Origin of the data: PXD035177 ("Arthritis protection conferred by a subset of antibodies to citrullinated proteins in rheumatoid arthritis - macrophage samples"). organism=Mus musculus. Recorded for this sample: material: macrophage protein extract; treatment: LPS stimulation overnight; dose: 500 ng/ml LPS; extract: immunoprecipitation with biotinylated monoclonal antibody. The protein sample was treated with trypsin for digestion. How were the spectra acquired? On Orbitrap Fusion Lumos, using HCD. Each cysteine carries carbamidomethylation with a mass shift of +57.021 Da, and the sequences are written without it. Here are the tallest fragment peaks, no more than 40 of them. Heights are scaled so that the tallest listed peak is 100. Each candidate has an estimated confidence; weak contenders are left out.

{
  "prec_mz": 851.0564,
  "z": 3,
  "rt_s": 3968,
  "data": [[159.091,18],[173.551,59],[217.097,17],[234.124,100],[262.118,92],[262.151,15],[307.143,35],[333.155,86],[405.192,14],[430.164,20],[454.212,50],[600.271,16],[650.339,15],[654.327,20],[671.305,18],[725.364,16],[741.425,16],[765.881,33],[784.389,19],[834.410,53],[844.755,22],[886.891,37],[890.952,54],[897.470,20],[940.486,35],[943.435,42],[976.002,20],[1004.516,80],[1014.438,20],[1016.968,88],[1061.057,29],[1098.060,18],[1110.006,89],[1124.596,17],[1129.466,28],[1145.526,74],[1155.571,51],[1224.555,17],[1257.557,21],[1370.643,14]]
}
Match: NFAWFLNCQLKDCEASIFCK
Est. probability: 0.99
Other contenders: none
Calculated monoisotopic mass: 2550.1494 Da
Precursor mass error: -0.8 ppm
Cleavages seen: 13 of 19
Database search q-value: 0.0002
Identified fragments: 159.091 W immonium, 234.124 a2, 262.118 b2, 307.143 y2, 333.155 b3, 405.192 FAW internal, 454.212 y3, 654.327 y5, 725.364 y6, 886.891 y14^2+, 943.435 y15^2+, 1014.438 y8, 1016.968 y16^2+, 1110.006 y17^2+, 1129.466 y9, 1145.526 y18^2+, 1257.557 y10, 1370.643 y11